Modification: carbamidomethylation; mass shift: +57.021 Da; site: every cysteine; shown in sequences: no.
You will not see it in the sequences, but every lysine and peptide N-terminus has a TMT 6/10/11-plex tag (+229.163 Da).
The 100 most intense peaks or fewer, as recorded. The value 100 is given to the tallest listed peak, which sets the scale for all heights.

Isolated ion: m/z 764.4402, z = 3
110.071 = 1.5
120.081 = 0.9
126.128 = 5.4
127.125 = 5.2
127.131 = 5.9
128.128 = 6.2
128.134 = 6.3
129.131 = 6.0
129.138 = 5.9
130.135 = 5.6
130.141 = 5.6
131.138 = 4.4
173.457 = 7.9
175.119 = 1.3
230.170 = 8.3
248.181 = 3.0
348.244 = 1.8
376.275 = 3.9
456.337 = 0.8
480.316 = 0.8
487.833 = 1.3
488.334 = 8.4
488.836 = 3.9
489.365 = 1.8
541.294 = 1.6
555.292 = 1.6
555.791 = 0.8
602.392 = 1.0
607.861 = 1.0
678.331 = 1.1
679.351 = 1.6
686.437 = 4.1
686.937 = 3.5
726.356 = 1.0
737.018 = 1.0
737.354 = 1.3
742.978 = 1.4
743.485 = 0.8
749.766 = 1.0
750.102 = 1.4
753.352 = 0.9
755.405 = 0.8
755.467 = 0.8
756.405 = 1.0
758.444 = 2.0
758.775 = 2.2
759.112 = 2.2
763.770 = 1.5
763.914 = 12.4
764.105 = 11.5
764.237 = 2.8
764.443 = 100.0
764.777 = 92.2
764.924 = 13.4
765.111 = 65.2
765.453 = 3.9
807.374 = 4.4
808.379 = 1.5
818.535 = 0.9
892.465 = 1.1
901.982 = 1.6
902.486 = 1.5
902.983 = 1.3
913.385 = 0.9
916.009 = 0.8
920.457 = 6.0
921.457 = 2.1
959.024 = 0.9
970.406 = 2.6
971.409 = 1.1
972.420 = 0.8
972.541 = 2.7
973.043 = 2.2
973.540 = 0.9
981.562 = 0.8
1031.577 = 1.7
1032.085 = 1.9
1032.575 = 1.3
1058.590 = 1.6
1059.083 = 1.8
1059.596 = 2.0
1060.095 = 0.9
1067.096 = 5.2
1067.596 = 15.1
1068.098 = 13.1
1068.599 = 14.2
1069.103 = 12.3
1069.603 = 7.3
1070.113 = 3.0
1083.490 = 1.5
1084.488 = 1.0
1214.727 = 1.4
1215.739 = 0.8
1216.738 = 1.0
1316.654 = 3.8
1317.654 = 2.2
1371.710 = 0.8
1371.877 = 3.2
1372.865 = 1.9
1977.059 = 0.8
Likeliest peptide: TW[Dioxidation]EEIPALDKELK
ID confidence: fairly high, 90%
PTMs: dioxidation on W2
Monoisotopic mass: 2290.3029 Da
Mass error: -1.8 ppm
Share of listed intensity explained: 69%
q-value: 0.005
From protein: Maltose/maltodextrin-binding periplasmic protein (malE, P0AEX9)
Protein's organism: Escherichia coli
Precursor neutral mass: 2290.299 Da
Peak labels: tag reporter 126.128, tag reporter 127.125, tag reporter 127.131, tag reporter 128.128, tag reporter 128.134, tag reporter 129.131, tag reporter 129.138, tag reporter 130.135, tag reporter 130.141, tag reporter 131.138, tag ion 230.170, y1 376.275, y4 2+ 488.334, y4 2+ iso1 488.836, y2 489.365, y6 2+ 602.392, b3 678.331, y8 2+ 686.437, y8 2+ iso1 686.937, y9 2+ 742.978, y9 2+ iso1 743.485, prec-H2O 3+ 758.444, prec-H2O 3+ iso1 758.775, prec-H2O 3+ iso2 759.112, prec 3+ 764.443, prec 3+ iso1 764.777, prec 3+ iso2 765.111, b4 807.374, b4 iso1 808.379, a5 892.465, b11 2+ 901.982, b11 2+ iso1 902.486, b11 2+ iso2 902.983, b5 920.457, b5 iso1 921.457, y12-NH3 2+ 972.541, y12-NH3 2+ iso1 973.043, y12-NH3 2+ iso2 973.540, b9 1316.654, b9 iso1 1317.654, y8 1371.877

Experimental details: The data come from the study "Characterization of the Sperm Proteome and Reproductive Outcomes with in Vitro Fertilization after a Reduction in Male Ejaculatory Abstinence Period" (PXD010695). Sample: Homo sapiens. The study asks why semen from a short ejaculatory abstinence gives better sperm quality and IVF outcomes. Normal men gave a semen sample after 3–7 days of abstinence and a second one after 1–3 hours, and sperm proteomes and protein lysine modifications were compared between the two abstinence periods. Sample conditions: material: sperm from semen; clinical group: normal. Protease: trypsin. The spectra come from Orbitrap Fusion, and fragmentation was by HCD.